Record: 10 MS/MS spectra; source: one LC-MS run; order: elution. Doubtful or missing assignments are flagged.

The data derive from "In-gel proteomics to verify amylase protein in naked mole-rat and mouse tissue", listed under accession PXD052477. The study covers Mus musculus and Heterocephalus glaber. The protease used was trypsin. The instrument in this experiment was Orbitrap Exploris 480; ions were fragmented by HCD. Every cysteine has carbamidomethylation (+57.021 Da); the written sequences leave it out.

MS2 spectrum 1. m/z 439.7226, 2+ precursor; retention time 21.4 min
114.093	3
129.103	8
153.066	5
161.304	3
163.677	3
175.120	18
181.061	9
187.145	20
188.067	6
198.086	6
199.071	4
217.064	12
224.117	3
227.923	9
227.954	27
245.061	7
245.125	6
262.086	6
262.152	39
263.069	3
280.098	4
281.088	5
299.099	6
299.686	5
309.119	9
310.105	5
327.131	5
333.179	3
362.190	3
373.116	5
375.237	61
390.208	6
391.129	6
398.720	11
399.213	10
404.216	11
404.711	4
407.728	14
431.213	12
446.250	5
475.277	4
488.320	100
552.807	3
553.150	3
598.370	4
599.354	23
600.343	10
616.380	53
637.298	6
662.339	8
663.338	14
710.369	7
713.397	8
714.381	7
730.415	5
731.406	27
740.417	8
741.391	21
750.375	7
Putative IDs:
* M(ox)N(deam)QLLSR: 0.99
Explained intensity: 58%
Peak assignments:
114.093	3	none
129.103	8	none
153.066	5	none
161.304	3	none
163.677	3	none
175.120	18	y1
181.061	9	none
187.145	20	none
188.067	6	none
198.086	6	none
199.071	4	b2-CH4SO
217.064	12	none
224.117	3	none
227.923	9	none
227.954	27	none
245.061	7	b2-H2O
245.125	6	y2-NH3
262.086	6	none
262.152	39	y2
263.069	3	b2
280.098	4	none
281.088	5	none
299.099	6	none
299.686	5	y5-H2O²⁺
309.119	9	none
310.105	5	none
327.131	5	b3-CH4SO
333.179	3	none
362.190	3	none
373.116	5	b3-H2O
375.237	61	y3
390.208	6	none
391.129	6	b3
398.720	11	none
399.213	10	none
404.216	11	none
404.711	4	none
407.728	14	parent-CH4SO²⁺
431.213	12	parent-NH3²⁺
446.250	5	none
475.277	4	none
488.320	100	y4
552.807	3	none
553.150	3	none
598.370	4	y5-H2O
599.354	23	y5-NH3
600.343	10	none
616.380	53	y5
637.298	6	none
662.339	8	none
663.338	14	none
710.369	7	none
713.397	8	y6-H2O
714.381	7	y6-NH3
730.415	5	none
731.406	27	y6
740.417	8	none
741.391	21	none
750.375	7	none

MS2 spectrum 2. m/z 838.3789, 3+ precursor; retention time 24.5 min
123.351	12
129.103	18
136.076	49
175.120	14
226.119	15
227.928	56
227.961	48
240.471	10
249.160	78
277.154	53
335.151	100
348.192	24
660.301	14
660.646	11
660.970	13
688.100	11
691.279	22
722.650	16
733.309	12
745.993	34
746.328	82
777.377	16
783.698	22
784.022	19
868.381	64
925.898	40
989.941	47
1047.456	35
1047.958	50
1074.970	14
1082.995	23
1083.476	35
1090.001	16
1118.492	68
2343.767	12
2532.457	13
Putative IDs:
* YLAADKDGNVTCEREVPGSDCR selected as M+1: 0.90
Explained intensity: 68%
Peak assignments:
123.351	12	none
129.103	18	none
136.076	49	imm Y
175.120	14	y1
226.119	15	none
227.928	56	none
227.961	48	none
240.471	10	none
249.160	78	a2
277.154	53	b2
335.151	100	y2
348.192	24	b3
660.301	14	none
660.646	11	none
660.970	13	none
688.100	11	none
691.279	22	y6
722.650	16	none
733.309	12	y12²⁺
745.993	34	y20³⁺
746.328	82	y20³⁺ isotope
777.377	16	b7
783.698	22	none
784.022	19	none
868.381	64	y15²⁺
925.898	40	y16²⁺
989.941	47	y17²⁺
1047.456	35	y18²⁺
1047.958	50	y18²⁺ isotope
1074.970	14	none
1082.995	23	none
1083.476	35	none
1090.001	16	none
1118.492	68	y20²⁺
2343.767	12	none
2532.457	13	none

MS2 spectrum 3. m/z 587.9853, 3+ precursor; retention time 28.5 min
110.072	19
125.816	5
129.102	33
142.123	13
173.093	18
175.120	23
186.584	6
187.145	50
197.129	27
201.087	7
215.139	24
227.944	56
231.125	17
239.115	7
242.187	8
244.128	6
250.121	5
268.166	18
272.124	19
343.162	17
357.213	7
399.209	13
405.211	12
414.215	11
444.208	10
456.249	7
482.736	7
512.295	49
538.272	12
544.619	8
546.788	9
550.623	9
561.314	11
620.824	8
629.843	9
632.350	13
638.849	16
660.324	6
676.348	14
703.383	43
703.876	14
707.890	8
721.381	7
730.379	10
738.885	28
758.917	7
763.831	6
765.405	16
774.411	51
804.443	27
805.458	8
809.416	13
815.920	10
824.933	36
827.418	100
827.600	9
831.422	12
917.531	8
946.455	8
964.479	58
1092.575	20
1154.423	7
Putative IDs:
* ITAAEALKHPW(diox)ISHR: 0.90
Explained intensity: 70%
Peak assignments:
110.072	19	imm H
125.816	5	none
129.102	33	none
142.123	13	none
173.093	18	int(TA)
175.120	23	y1
186.584	6	none
187.145	50	a2
197.129	27	b2-H2O
201.087	7	int(AE)
215.139	24	b2
227.944	56	none
231.125	17	none
239.115	7	none
242.187	8	int(LK)
244.128	6	int(TAA)
250.121	5	none
268.166	18	b3-H2O
272.124	19	int(AAE)
343.162	17	int(AAEA)
357.213	7	b4
399.209	13	y3
405.211	12	y6-H2O²⁺
414.215	11	y6²⁺
444.208	10	none
456.249	7	none
482.736	7	y7²⁺
512.295	49	y4
538.272	12	y8-NH3²⁺
544.619	8	none
546.788	9	y8²⁺
550.623	9	none
561.314	11	none
620.824	8	none
629.843	9	y10-H2O²⁺
632.350	13	none
638.849	16	y10²⁺
660.324	6	none
676.348	14	none
703.383	43	y11²⁺
703.876	14	none
707.890	8	none
721.381	7	none
730.379	10	y12-NH3²⁺
738.885	28	y12²⁺
758.917	7	none
763.831	6	none
765.405	16	y13-H2O²⁺
774.411	51	y13²⁺
804.443	27	none
805.458	8	none
809.416	13	y6-H2O
815.920	10	y14-H2O²⁺
824.933	36	y14²⁺
827.418	100	y6
827.600	9	none
831.422	12	none
917.531	8	b9-H2O
946.455	8	y7-H2O
964.479	58	y7
1092.575	20	y8
1154.423	7	none

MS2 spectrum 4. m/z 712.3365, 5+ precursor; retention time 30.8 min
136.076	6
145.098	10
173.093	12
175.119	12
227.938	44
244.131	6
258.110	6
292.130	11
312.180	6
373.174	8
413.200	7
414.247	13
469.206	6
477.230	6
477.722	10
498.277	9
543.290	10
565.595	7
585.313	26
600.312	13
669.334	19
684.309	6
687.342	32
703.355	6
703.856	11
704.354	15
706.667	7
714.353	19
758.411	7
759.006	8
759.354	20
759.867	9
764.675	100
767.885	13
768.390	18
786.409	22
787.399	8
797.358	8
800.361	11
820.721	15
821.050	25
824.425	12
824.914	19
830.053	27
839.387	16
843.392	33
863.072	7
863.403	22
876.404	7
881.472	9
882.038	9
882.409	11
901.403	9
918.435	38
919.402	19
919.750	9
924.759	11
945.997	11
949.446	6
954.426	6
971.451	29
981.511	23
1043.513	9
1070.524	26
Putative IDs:
* RGTVEGSVQEVQEEKEPEAGNPVVQEESSVHR + a calcium ion in place of two protons (+37.947 Da) (site open): 0.90
Peak assignments:
136.076	6	none
145.098	10	none
173.093	12	none
175.119	12	y1
227.938	44	none
244.131	6	int(GSV)
258.110	6	int(QE)
292.130	11	none
312.180	6	y2
373.174	8	int(VEGS)
413.200	7	y7-H2O²⁺
414.247	13	b4
469.206	6	int(PEAGN)
477.230	6	y8-H2O²⁺
477.722	10	y8-NH3²⁺
498.277	9	y4
543.290	10	b5
565.595	7	b15³⁺
585.313	26	y5
600.312	13	b6
669.334	19	b7-H2O
684.309	6	none
687.342	32	b7
703.355	6	none
703.856	11	none
704.354	15	none
706.667	7	none
714.353	19	y6
758.411	7	none
759.006	8	none
759.354	20	none
759.867	9	none
764.675	100	b21³⁺
767.885	13	none
768.390	18	none
786.409	22	b8
787.399	8	none
797.358	8	none
800.361	11	none
820.721	15	none
821.050	25	none
824.425	12	none
824.914	19	none
830.053	27	b23³⁺
839.387	16	none
843.392	33	y7
863.072	7	b24³⁺
863.403	22	b24³⁺ isotope
876.404	7	none
881.472	9	none
882.038	9	none
882.409	11	none
901.403	9	none
918.435	38	none
919.402	19	none
919.750	9	none
924.759	11	y24³⁺
945.997	11	none
949.446	6	none
954.426	6	y8-NH3
971.451	29	y8
981.511	23	none
1043.513	9	b10
1070.524	26	y9

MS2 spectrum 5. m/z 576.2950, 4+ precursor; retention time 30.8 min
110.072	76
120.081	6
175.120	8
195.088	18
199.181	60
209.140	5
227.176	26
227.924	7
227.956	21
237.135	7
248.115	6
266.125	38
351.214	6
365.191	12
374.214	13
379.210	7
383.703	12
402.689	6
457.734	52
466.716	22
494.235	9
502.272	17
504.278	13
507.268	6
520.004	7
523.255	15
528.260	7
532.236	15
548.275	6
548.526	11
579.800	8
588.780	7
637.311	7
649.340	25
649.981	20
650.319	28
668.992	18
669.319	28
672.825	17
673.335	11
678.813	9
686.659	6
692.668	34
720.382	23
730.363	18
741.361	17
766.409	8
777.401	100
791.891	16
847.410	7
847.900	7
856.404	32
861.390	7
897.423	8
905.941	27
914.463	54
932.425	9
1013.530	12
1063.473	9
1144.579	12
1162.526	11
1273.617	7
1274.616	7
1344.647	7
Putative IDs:
* ILAGHVETHAEMVHGAFQAQR: 0.75
* anything else: 0.25
Peak assignments:
110.072	76	imm H
120.081	6	imm F
175.120	8	y1
195.088	18	int(GH)
199.181	60	a2
209.140	5	int(HV-CO)
227.176	26	b2
227.924	7	none
227.956	21	none
237.135	7	int(HV)
248.115	6	none
266.125	38	int(AGH)
351.214	6	none
365.191	12	int(AGHV)
374.214	13	y3
379.210	7	int(LAGH)
383.703	12	none
402.689	6	none
457.734	52	y8²⁺
466.716	22	none
494.235	9	none
502.272	17	y4
504.278	13	none
507.268	6	y9²⁺
520.004	7	none
523.255	15	none
528.260	7	b15³⁺
532.236	15	none
548.275	6	none
548.526	11	none
579.800	8	b11²⁺
588.780	7	none
637.311	7	y11²⁺
649.340	25	y5
649.981	20	y17³⁺
650.319	28	y17³⁺ isotope
668.992	18	y18³⁺
669.319	28	none
672.825	17	y12²⁺
673.335	11	none
678.813	9	none
686.659	6	none
692.668	34	y19³⁺
720.382	23	y6
730.363	18	y20³⁺
741.361	17	y13²⁺
766.409	8	none
777.401	100	y7
791.891	16	b15²⁺
847.410	7	y15-H2O²⁺
847.900	7	y15-NH3²⁺
856.404	32	y15²⁺
861.390	7	none
897.423	8	none
905.941	27	y16²⁺
914.463	54	y8
932.425	9	none
1013.530	12	y9
1063.473	9	none
1144.579	12	y10
1162.526	11	none
1273.617	7	y11
1274.616	7	y11 isotope
1344.647	7	y12

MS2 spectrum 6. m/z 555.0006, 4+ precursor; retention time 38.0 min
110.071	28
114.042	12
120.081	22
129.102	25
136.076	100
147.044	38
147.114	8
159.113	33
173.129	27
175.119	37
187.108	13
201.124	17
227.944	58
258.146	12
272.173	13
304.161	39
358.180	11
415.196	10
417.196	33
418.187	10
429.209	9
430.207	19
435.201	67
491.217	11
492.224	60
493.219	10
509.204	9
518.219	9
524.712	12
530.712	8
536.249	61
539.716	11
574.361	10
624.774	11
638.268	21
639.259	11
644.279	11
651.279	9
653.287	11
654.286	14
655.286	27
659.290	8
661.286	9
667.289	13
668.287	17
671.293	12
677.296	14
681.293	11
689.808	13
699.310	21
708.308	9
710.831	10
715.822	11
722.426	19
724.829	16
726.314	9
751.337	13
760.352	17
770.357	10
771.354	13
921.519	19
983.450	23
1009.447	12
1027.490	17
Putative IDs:
* ISGASEKDIVHSGLAYTMER plus an iron(III) ion in place of three protons (+52.911 Da), site not determined: 0.90
Peak assignments:
110.071	28	imm H
114.042	12	none
120.081	22	none
129.102	25	none
136.076	100	imm Y
147.044	38	none
147.114	8	none
159.113	33	none
173.129	27	a2
175.119	37	y1
187.108	13	none
201.124	17	b2
227.944	58	none
258.146	12	b3
272.173	13	none
304.161	39	y2
358.180	11	none
415.196	10	none
417.196	33	y3-H2O
418.187	10	none
429.209	9	none
430.207	19	none
435.201	67	y3
491.217	11	none
492.224	60	none
493.219	10	none
509.204	9	none
518.219	9	b10-H2O²⁺
524.712	12	none
530.712	8	none
536.249	61	y4
539.716	11	none
574.361	10	none
624.774	11	none
638.268	21	none
639.259	11	none
644.279	11	none
651.279	9	none
653.287	11	none
654.286	14	none
655.286	27	none
659.290	8	none
661.286	9	none
667.289	13	none
668.287	17	none
671.293	12	none
677.296	14	none
681.293	11	y5-H2O
689.808	13	none
699.310	21	y5
708.308	9	none
710.831	10	none
715.822	11	none
722.426	19	none
724.829	16	none
726.314	9	none
751.337	13	b15-NH3²⁺
760.352	17	none
770.357	10	y6
771.354	13	none
921.519	19	none
983.450	23	none
1009.447	12	none
1027.490	17	y9

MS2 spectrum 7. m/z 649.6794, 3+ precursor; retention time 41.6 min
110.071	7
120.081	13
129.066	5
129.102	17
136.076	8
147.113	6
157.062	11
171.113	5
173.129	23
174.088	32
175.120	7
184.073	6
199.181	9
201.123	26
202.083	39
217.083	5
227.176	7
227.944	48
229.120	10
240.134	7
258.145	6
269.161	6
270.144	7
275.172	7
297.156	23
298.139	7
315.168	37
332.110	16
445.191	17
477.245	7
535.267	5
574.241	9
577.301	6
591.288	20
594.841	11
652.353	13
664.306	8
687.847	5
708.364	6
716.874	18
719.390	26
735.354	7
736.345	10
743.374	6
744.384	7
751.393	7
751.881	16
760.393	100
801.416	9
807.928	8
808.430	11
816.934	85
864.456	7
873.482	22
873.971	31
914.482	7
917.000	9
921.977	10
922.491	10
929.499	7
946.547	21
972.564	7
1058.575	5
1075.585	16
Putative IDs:
* NSLLSEDLEKVKNW(ox)QK: 0.90
Explained intensity: 73%
Peak assignments:
110.071	7	none
120.081	13	none
129.066	5	none
129.102	17	y1-H2O
136.076	8	none
147.113	6	y1
157.062	11	none
171.113	5	none
173.129	23	int(SL-CO)
174.088	32	a2
175.120	7	none
184.073	6	b2-H2O
199.181	9	int(LL-CO)
201.123	26	int(SL)
202.083	39	b2
217.083	5	int(SE)
227.176	7	int(LL)
227.944	48	none
229.120	10	int(DL)
240.134	7	none
258.145	6	y2-NH3
269.161	6	none
270.144	7	none
275.172	7	y2
297.156	23	b3-H2O
298.139	7	b3-NH3
315.168	37	b3
332.110	16	int(SED)
445.191	17	int(LSED)
477.245	7	y3
535.267	5	none
574.241	9	none
577.301	6	none
591.288	20	y4
594.841	11	y9²⁺
652.353	13	y10²⁺
664.306	8	none
687.847	5	none
708.364	6	y11-NH3²⁺
716.874	18	y11²⁺
719.390	26	y5
735.354	7	none
736.345	10	none
743.374	6	none
744.384	7	none
751.393	7	y12-H2O²⁺
751.881	16	y12-NH3²⁺
760.393	100	y12²⁺
801.416	9	y6-NH3
807.928	8	y13-H2O²⁺
808.430	11	y13-NH3²⁺
816.934	85	y13²⁺
864.456	7	none
873.482	22	y14²⁺
873.971	31	none
914.482	7	none
917.000	9	y15²⁺
921.977	10	none
922.491	10	none
929.499	7	none
946.547	21	y7
972.564	7	none
1058.575	5	y8-NH3
1075.585	16	y8

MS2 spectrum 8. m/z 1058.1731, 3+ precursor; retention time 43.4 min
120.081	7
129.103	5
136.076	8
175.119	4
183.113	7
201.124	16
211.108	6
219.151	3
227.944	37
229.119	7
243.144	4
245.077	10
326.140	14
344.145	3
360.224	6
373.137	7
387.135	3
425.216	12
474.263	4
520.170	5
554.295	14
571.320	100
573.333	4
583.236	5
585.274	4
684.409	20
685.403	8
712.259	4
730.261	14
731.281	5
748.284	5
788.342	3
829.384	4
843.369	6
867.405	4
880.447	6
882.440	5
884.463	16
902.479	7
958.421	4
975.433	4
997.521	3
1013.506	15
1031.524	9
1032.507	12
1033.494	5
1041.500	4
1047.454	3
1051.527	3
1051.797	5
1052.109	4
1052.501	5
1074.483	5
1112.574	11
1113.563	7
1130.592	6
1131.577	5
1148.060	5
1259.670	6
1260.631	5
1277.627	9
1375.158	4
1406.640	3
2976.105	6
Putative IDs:
* EVDEQM(ox)LNVQNKNSSYFVEW(diox)IPNNVK: 0.40
* anything else: 0.60
Peak assignments:
120.081	7	imm F
129.103	5	y1-H2O
136.076	8	imm Y
175.119	4	none
183.113	7	none
201.124	16	a2
211.108	6	b2-H2O
219.151	3	none
227.944	37	none
229.119	7	b2
243.144	4	int(NK)
245.077	10	int(DE)
326.140	14	b3-H2O
344.145	3	b3
360.224	6	y3
373.137	7	int(DEQ)
387.135	3	none
425.216	12	int(PNNV)
474.263	4	y4
520.170	5	int(DEQM(ox))
554.295	14	y5-NH3
571.320	100	y5
573.333	4	none
583.236	5	b5-H2O
585.274	4	none
684.409	20	y6
685.403	8	none
712.259	4	none
730.261	14	b6-H2O
731.281	5	none
748.284	5	b6
788.342	3	none
829.384	4	none
843.369	6	b7-H2O
867.405	4	none
880.447	6	none
882.440	5	none
884.463	16	none
902.479	7	y7
958.421	4	none
975.433	4	none
997.521	3	none
1013.506	15	y8-H2O
1031.524	9	y8
1032.507	12	none
1033.494	5	none
1041.500	4	y17-NH3²⁺
1047.454	3	none
1051.527	3	none
1051.797	5	none
1052.109	4	none
1052.501	5	parent-NH3³⁺
1074.483	5	b9
1112.574	11	y9-H2O
1113.563	7	y9-NH3
1130.592	6	y9
1131.577	5	none
1148.060	5	y19-NH3²⁺
1259.670	6	none
1260.631	5	y10-NH3
1277.627	9	y10
1375.158	4	none
1406.640	3	y23-NH3²⁺
2976.105	6	none

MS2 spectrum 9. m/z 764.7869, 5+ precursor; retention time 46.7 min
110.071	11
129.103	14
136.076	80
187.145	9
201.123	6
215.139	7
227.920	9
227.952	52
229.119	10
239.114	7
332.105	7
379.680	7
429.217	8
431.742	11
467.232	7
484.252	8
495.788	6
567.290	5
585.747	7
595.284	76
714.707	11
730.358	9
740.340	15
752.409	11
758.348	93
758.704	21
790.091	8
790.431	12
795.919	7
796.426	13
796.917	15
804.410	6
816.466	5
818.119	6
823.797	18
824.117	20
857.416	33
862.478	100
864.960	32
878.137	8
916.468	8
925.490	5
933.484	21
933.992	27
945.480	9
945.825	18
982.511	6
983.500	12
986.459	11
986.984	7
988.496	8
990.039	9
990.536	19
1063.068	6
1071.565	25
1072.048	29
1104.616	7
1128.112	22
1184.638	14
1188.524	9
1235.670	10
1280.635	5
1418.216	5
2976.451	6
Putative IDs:
* HTLDQYVESDYTLLYLHHGLTSENKPSLSW(kyn)LR: 0.80
* anything else: 0.20
Peak assignments:
110.071	11	imm H
129.103	14	none
136.076	80	imm Y
187.145	9	int(TL-CO)
201.123	6	int(SL)
215.139	7	int(TL)
227.920	9	none
227.952	52	none
229.119	10	int(LD)
239.114	7	b2
332.105	7	none
379.680	7	b6²⁺
429.217	8	b7²⁺
431.742	11	y7²⁺
467.232	7	b4
484.252	8	none
495.788	6	y8²⁺
567.290	5	a5
585.747	7	b10-H2O²⁺
595.284	76	b5
714.707	11	y18³⁺
730.358	9	none
740.340	15	b6-H2O
752.409	11	y19³⁺
758.348	93	b6
758.704	21	none
790.091	8	y20³⁺
790.431	12	y20³⁺ isotope
795.919	7	none
796.426	13	y14²⁺
796.917	15	none
804.410	6	none
816.466	5	none
818.119	6	none
823.797	18	none
824.117	20	none
857.416	33	b7
862.478	100	y7
864.960	32	y15²⁺
878.137	8	y22³⁺
916.468	8	y23³⁺
925.490	5	none
933.484	21	y16²⁺
933.992	27	y16²⁺ isotope
945.480	9	y24³⁺
945.825	18	none
982.511	6	none
983.500	12	none
986.459	11	b8
986.984	7	none
988.496	8	y25³⁺
990.039	9	y17²⁺
990.536	19	y17²⁺ isotope
1063.068	6	none
1071.565	25	y18²⁺
1072.048	29	none
1104.616	7	y9
1128.112	22	y19²⁺
1184.638	14	y20²⁺
1188.524	9	b10
1235.670	10	none
1280.635	5	none
1418.216	5	none
2976.451	6	none

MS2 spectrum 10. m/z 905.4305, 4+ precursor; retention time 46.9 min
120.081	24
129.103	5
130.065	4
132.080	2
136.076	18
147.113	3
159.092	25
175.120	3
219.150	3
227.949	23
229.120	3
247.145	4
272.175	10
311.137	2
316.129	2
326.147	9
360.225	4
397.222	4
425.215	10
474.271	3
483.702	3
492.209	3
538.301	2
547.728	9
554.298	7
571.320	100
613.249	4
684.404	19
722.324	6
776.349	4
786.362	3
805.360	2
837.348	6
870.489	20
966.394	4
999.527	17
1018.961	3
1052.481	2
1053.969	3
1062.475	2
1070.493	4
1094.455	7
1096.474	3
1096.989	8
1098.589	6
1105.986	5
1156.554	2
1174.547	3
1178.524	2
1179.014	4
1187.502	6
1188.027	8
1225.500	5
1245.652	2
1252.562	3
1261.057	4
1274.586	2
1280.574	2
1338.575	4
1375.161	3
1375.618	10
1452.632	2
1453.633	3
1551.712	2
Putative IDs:
* M(ox)SMKEVDEQMLNVQN(deam)KNSSYFVEWIPNNVK: 0.35
* M(ox)SMKEVDEQMLNVQNKN(deam)SSYFVEWIPNNVK: 0.30
* M(ox)SMKEVDEQMLNVQ(deam)NKNSSYFVEWIPNNVK: 0.20
* MSM(ox)KEVDEQMLNVQNKN(deam)SSYFVEWIPNNVK: 0.15
Peak assignments, assuming the first:
120.081	24	imm F
129.103	5	y1-H2O
130.065	4	none
132.080	2	none
136.076	18	imm Y
147.113	3	y1
159.092	25	imm W
175.120	3	none
219.150	3	int(FV-CO)
227.949	23	none
229.120	3	y4-NH3²⁺
247.145	4	int(FV)
272.175	10	none
311.137	2	int(YF)
316.129	2	int(EW)
326.147	9	int(PNN)
360.225	4	y3
397.222	4	int(WIP)
425.215	10	int(PNNV)
474.271	3	y4
483.702	3	b8²⁺
492.209	3	none
538.301	2	none
547.728	9	b9²⁺
554.298	7	y5-NH3
571.320	100	y5
613.249	4	b10²⁺
684.404	19	y6
722.324	6	b6
776.349	4	b13²⁺
786.362	3	none
805.360	2	none
837.348	6	b7
870.489	20	y7
966.394	4	b8
999.527	17	y8
1018.961	3	b17²⁺
1052.481	2	none
1053.969	3	b18-NH3²⁺
1062.475	2	b18²⁺
1070.493	4	none
1094.455	7	b9
1096.474	3	none
1096.989	8	b19-H2O²⁺
1098.589	6	y9
1105.986	5	b19²⁺
1156.554	2	none
1174.547	3	none
1178.524	2	b20-H2O²⁺
1179.014	4	b20-NH3²⁺
1187.502	6	none
1188.027	8	none
1225.500	5	b10
1245.652	2	y10
1252.562	3	b21-NH3²⁺
1261.057	4	b21²⁺
1274.586	2	none
1280.574	2	none
1338.575	4	b11
1375.161	3	none
1375.618	10	none
1452.632	2	b12
1453.633	3	b12 isotope
1551.712	2	none